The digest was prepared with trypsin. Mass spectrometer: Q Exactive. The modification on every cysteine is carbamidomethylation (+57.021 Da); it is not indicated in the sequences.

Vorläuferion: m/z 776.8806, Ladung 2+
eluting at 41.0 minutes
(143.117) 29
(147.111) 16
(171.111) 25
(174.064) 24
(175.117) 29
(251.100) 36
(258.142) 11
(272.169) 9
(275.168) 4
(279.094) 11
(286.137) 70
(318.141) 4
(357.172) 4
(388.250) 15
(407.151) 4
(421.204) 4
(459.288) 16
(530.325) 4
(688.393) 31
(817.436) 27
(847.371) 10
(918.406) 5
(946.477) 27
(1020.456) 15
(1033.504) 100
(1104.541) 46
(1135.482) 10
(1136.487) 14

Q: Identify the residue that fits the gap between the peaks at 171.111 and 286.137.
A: gap=115.026; residue=aspartate (D); residue mass=115.027

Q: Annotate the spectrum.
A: 147.11 y1 +K, 275.17 y2 +Q, 388.25 y3 +L, 459.29 y4 +A, 530.33 y5 +A, 688.39 y7 +GT, 817.44 y8 +Q(+0.98), 946.48 y9 +Q(+0.98), 1033.50 y10 +S, 1104.54 y11 +A, 171.11 b2 +GL, 286.14 b3 +D, 143.12 a2, 258.14 a3, 251.10 internal DY-CO, 279.09 internal DY

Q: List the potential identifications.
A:
  GLDYASQ(+0.98)Q(+0.98)GTAALQK, almost certain, 99%

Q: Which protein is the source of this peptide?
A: Bactericidal permeability-increasing protein (BPI, P17213), residues 44 to 58.